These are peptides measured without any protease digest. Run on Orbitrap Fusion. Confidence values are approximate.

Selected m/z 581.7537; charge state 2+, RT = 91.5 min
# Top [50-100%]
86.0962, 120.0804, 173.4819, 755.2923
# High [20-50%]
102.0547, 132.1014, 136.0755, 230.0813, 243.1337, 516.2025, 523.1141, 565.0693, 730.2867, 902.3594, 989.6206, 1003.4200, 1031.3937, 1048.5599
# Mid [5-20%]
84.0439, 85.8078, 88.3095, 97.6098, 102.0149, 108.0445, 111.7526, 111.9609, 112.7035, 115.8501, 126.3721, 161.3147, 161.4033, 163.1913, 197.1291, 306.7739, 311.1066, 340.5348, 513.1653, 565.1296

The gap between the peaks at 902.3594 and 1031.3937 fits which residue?
Observed 129.0343, residue mass 129.0426, matched to glutamate (E).

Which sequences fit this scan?
  YM[Oxidation]SDIEFEL (confidence 99%)

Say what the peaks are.
- Imm-E-H2O, 84.0439
- Imm-L/I, 86.0962
- Imm-E, 102.0547
- Imm-F, 120.0804
- y1, 132.1014
- Imm-Y, 136.0755
- y2-H2O, 243.1337
- b2, 311.1066
- b4, 513.1653
- b6, 755.2923
- b7, 902.3594
- b8, 1031.3937